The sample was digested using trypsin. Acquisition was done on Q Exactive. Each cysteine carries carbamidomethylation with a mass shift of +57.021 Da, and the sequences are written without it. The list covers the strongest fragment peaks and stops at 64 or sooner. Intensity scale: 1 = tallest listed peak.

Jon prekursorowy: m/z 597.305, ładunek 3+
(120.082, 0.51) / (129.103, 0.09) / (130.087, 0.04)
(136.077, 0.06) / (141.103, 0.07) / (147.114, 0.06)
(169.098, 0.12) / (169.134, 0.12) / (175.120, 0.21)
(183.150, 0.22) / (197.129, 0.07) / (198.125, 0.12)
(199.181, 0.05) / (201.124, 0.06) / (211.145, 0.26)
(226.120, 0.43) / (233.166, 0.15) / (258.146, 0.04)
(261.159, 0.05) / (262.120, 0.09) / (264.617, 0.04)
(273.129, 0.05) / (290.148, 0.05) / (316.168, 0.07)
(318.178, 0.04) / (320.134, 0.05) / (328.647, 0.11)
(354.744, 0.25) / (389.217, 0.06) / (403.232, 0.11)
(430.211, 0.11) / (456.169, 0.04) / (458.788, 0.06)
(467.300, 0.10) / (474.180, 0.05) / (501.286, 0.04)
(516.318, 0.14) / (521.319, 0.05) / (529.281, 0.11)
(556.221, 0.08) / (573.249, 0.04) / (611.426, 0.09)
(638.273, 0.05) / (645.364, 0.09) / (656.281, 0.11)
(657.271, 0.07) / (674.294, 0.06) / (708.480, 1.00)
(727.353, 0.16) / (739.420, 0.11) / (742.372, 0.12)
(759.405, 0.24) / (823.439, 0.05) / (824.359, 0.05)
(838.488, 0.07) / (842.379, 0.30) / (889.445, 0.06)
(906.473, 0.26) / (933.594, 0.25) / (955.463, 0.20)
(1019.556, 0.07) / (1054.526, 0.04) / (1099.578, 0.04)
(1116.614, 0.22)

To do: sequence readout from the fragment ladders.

The precursor at m/z 597.305 with charge 3+ has a neutral mass of 1788.893 Da.

Series: y; read from: C-terminus; start: water plus a proton (19.018):
y1 175.120: +156.102 = R
y2 290.148: +115.028 = D
y3 403.232: +113.084 = L/I
y4 516.318: +113.086 = L/I
y5 645.364: +129.046 = E
y6 759.405: +114.041 = N
y7 906.473: +147.068 = F
y8 1019.556: +113.083 = L/I
y9 1116.614: +97.058 = P
The last y ion falls 673.29 short of MH+, which corresponds to an unassigned stretch

Starting from a proton (1.007), the b series reads from the N-terminus:
b 474.180: +473.173 = an unassigned stretch
b 573.249: +99.069 = V
b 674.294: +101.045 = T

That gives {473.173}VTPLFNELLDR; these steps do not settle the rest. Mass does not tell L from I, so L stands for either.

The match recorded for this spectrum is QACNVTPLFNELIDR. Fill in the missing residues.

473.173: QAC[Carbamidomethyl]N, 473.169 by calculation
Its calculated mass is 1788.883 Da, and the precursor gives 1788.893.

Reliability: high, 99%
Peak identities: 175.120 is y1 | 290.148 is y2 | 403.232 is y3 | 516.318 is y4 | 645.364 is y5 | 759.405 is y6 | 906.473 is y7 | 1019.556 is y8 | 1116.614 is y9 | 474.180 is b4 | 573.249 is b5 | 674.294 is b6 | 742.372 is y6-17 | 889.445 is y7-17 | 1099.578 is y9-17 | 456.169 is b4-18 | 556.221 is b5-17 | 656.281 is b6-18 | 657.271 is b6-17 | 120.082 is imm F